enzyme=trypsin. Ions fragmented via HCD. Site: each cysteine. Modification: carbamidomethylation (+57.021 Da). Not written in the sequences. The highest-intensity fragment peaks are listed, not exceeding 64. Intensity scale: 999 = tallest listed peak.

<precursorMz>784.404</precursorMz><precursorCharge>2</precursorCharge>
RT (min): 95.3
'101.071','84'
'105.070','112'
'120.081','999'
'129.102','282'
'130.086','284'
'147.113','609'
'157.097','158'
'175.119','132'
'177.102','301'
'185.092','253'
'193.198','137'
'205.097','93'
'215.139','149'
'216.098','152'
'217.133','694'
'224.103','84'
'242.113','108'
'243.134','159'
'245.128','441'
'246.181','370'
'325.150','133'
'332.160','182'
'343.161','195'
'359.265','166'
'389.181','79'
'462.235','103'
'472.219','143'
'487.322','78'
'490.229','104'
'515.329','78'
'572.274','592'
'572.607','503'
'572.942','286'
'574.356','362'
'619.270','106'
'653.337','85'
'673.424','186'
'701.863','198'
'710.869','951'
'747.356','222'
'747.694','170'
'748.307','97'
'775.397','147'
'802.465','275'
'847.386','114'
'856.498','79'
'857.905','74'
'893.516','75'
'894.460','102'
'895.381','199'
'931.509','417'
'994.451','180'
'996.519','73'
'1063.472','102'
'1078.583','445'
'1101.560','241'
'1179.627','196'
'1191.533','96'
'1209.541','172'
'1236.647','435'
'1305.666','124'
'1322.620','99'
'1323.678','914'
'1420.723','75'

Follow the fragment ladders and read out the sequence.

Precursor neutral mass is 1566.793 Da (m/z 784.404, charge state 2+).

y ladder as read from the C-terminus, with water plus a proton (19.018) as the base:
y1 147.113: +128.095 = K
y2 246.181: +99.068 = V
y3 359.265: +113.084 = L/I
y4 487.322: +128.057 = Q
y5 574.356: +87.034 = S
y6 673.424: +99.068 = V
y7 802.465: +129.041 = maybe E
y8 931.509: +129.044 = E
y9 1078.583: +147.074 = F
y10 1179.627: +101.044 = T
y11 1236.647: +57.020 = G
y12 1323.678: +87.031 = S
y13 1420.723: +97.045 = P
MH+ minus the last y ion: 147.08 = F

Starting from a proton (1.007), the b series reads from the N-terminus:
b2 245.128: +244.121 = tentatively F + P, or L/I + M, order unknown
b3 332.160: +87.032 = S
b4 389.181: +57.021 = G
b5 490.229: +101.048 = T
b? 895.381: +405.152 = residues not identified by this step
b? 994.451: +99.070 = V
b? 1209.541: +215.090 = tentatively N + T, or Q + S, order unknown
b? 1322.620: +113.079 = L/I
Last b ion to MH+ minus water: 227.17 = tentatively K + V, order unknown

From these steps alone: FPSGTFE(129.041 Da)VSQLVK. L stands for leucine or isoleucine, which have the same mass.

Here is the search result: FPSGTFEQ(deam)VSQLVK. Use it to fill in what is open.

- Q(deam): calculated 129.043, observed 129.041
Calculated mass 1566.793 Da; observed 1566.793 Da.

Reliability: 99%
Explained peaks:
- Imm-F, 120.081
- y13^2, 710.869
- y12, 1323.678
- a2, 217.133
- y1, 147.113
- y9, 1078.583
- b2, 245.128
- y11, 1236.647
- y8, 931.509
- y2, 246.181
- y5, 574.356
- y1-NH3, 130.086
- y1-H2O, 129.102
- y7, 802.465
- int PS, 185.092
- b8, 895.381
- y13-H2O^2, 701.863
- y10, 1179.627
- int PSGT, 343.161
- y6, 673.424
- b3, 332.160
- b9, 994.451
- b11, 1209.541
- y3, 359.265
- int PS-CO, 157.097
- int SQ, 216.098
- p-H2O^2, 775.397
- b5-H2O, 472.219
- y12-H2O, 1305.666
- int PSG, 242.113
- int PSGTFE, 619.270
- b5, 490.229
- a5, 462.235
- b10-H2O, 1063.472
- b12, 1322.620
- b11-H2O, 1191.533
- y12-H2O^2, 653.337
- Imm-Q, 101.071
- int PSG-H2O, 224.103
- b4, 389.181
- y4, 487.322
- y13, 1420.723